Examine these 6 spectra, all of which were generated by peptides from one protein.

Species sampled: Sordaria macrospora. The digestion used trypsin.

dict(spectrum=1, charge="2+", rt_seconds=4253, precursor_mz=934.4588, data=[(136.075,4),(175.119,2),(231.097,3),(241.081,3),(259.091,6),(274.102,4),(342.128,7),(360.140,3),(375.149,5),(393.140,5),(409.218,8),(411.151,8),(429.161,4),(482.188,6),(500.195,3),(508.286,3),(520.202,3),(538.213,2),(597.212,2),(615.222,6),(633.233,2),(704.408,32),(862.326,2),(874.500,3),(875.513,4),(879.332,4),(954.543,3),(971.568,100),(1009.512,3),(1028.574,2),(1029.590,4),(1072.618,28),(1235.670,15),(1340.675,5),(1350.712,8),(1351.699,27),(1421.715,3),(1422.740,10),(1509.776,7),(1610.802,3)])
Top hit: EETSADYTPGLPVVSFR, 0.99
Interpreted peaks: imm(Y) at 136.075, y(1) at 175.119, a(2) at 231.097, b(2)-18 at 241.081, b(2) at 259.091, internal-SAD at 274.102, b(3)-18 at 342.128, b(3) at 360.140, internal-TSAD at 375.149, y(3) at 409.218, b(4)-18 at 429.161, b(5)-18 at 500.195, y(4) at 508.286, b(6)-18 at 615.222, b(6) at 633.233, y(6) at 704.408, y(8) at 874.500, b(8)-18 at 879.332, y(9)-17 at 954.543, y(9) at 971.568, y(10) at 1072.618, y(11) at 1235.670, y(12) at 1350.712, y(13) at 1421.715

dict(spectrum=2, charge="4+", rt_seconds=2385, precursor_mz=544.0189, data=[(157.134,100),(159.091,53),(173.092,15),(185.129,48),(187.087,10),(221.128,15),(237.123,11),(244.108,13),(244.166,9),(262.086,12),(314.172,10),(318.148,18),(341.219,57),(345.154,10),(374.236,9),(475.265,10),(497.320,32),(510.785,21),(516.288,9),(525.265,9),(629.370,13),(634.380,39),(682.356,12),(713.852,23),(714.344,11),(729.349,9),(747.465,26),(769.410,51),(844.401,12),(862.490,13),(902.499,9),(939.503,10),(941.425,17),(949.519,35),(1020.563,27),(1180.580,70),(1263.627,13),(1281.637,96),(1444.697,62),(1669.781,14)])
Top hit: ALEATGWYTC[Carbamidomethyl]ASDIHRPPK, 0.99
Interpreted peaks: a(2) at 157.134, imm(W) at 159.091, internal-AT at 173.092, b(2) at 185.129, internal-GW at 244.108, y(2) at 244.166, internal-TC[Carbamidomethyl] at 262.086, b(3) at 314.172, y(3) at 341.219, internal-TGW at 345.154, y(6)(2+) at 374.236, y(8)(2+) at 475.265, y(4) at 497.320, y(9)(2+) at 510.785, b(6)-18 at 525.265, y(5) at 634.380, y(12)-18(2+) at 713.852, y(12)-17(2+) at 714.344, b(7) at 729.349, y(6) at 747.465, y(14)(2+) at 844.401, y(7) at 862.490, y(8) at 949.519, y(9) at 1020.563, y(10) at 1180.580, y(11)-18 at 1263.627, y(11) at 1281.637, y(12) at 1444.697, y(14)-18 at 1669.781

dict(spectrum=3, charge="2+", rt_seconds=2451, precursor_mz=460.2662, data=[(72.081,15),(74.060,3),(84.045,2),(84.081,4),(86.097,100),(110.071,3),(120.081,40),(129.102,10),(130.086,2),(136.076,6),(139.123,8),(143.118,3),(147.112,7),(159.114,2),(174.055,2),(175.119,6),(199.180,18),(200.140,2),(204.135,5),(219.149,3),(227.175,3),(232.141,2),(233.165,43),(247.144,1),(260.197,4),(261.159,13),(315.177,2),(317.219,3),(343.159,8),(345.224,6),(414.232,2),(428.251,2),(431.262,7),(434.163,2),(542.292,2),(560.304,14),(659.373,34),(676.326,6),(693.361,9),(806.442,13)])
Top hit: LFVENLGK, 0.99
Interpreted peaks: imm(V) at 72.081, imm(E-18) at 84.045, imm(K-17) at 84.081, imm(L/I) at 86.097, imm(F) at 120.081, y(1)-18 at 129.102, y(1)-17 at 130.086, y(1) at 147.112, y(2) at 204.135, internal-FV-28 at 219.149, a(2) at 233.165, internal-FV at 247.144, b(2) at 261.159, y(3) at 317.219, internal-VEN at 343.159, y(4)-17 at 414.232, y(4) at 431.262, y(5)-18 at 542.292, y(5) at 560.304, y(6) at 659.373, y(7) at 806.442

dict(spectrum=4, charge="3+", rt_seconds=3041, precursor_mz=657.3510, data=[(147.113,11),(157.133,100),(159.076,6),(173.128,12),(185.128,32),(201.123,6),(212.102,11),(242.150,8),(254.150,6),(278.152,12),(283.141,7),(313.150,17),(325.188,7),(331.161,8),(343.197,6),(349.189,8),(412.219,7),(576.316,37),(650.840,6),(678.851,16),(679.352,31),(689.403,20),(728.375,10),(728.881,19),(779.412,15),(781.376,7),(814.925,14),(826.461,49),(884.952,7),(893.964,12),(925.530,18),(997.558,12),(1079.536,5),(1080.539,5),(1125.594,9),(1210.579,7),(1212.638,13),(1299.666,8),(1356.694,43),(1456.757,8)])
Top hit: AIGTATVGSSEAVHLGGLAMK, 0.99
Interpreted peaks: y(1) at 147.113, a(2) at 157.133, internal-GT at 159.076, internal-TV-28 at 173.128, b(2) at 185.128, internal-TV at 201.123, b(3) at 242.150, y(2) at 278.152, b(4)-18 at 325.188, internal-GTAT at 331.161, b(4) at 343.197, y(3) at 349.189, y(6) at 576.316, y(14)(2+) at 678.851, y(7) at 689.403, y(15)(2+) at 728.375, y(8) at 826.461, y(19)-17(2+) at 884.952, y(9) at 925.530, y(11) at 1125.594, y(12) at 1212.638, y(13) at 1299.666, y(14) at 1356.694

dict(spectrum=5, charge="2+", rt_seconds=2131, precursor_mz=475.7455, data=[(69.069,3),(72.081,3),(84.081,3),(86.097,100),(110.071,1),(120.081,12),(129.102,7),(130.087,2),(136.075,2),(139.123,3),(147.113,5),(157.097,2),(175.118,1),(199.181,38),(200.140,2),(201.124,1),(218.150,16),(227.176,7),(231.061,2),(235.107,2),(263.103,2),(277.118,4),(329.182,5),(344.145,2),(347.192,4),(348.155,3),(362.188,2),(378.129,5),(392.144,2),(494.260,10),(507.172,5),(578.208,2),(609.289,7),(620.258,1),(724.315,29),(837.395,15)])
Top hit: ILDDFEAK, 0.99
Interpreted peaks: imm(K-17) at 84.081, imm(L/I) at 86.097, imm(F) at 120.081, y(1)-18 at 129.102, y(1)-17 at 130.087, y(1) at 147.113, a(2) at 199.181, y(2)-18 at 200.140, y(2)-17 at 201.124, y(2) at 218.150, b(2) at 227.176, internal-DD at 231.061, internal-DF-28 at 235.107, internal-DF at 263.103, internal-FE at 277.118, y(3)-18 at 329.182, internal-LDD at 344.145, y(3) at 347.192, internal-FEA at 348.155, internal-DDF at 378.129, internal-DFE at 392.144, y(4) at 494.260, internal-DDFE at 507.172, y(5) at 609.289, y(6) at 724.315, y(7) at 837.395

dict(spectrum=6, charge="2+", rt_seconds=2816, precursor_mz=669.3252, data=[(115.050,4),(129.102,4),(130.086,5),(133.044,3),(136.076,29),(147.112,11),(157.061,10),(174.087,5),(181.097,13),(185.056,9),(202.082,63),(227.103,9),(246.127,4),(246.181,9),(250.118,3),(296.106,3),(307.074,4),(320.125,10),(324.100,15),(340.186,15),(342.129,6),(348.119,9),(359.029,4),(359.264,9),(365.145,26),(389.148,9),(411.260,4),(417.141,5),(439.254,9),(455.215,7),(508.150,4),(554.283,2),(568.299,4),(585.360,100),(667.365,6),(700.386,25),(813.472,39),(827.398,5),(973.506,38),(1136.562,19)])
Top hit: SNYC[Carbamidomethyl]LDPELVK, 0.99
Interpreted peaks: y(1)-18 at 129.102, y(1)-17 at 130.086, imm(C(cam)) at 133.044, imm(Y) at 136.076, y(1) at 147.112, a(2) at 174.087, b(2)-17 at 185.056, b(2) at 202.082, internal-PE at 227.103, y(2) at 246.181, internal-YC[Carbamidomethyl]-28 at 296.106, internal-YC[Carbamidomethyl] at 324.100, internal-PEL at 340.186, internal-DPE at 342.129, b(3)-17 at 348.119, y(3) at 359.264, b(3) at 365.145, internal-C[Carbamidomethyl]LD at 389.148, internal-PELV at 439.254, internal-LDPE at 455.215, b(4)-17 at 508.150, y(5) at 585.360, y(6) at 700.386, y(7) at 813.472, y(8) at 973.506, y(9) at 1136.562

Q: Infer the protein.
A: Glutamate decarboxylase (SMACR_01357, A0A8S8ZUT5).

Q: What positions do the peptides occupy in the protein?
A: LFVENLGK (95-102), AIGTATVGSSEAVHLGGLAMK (136-156), SNYCLDPELVK (205-215), ILDDFEAK (246-253), ALEATGWYTCASDIHRPPK (379-397), EETSADYTPGLPVVSFR (450-466).

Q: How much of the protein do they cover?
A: 84 of 619 residues covered (14%).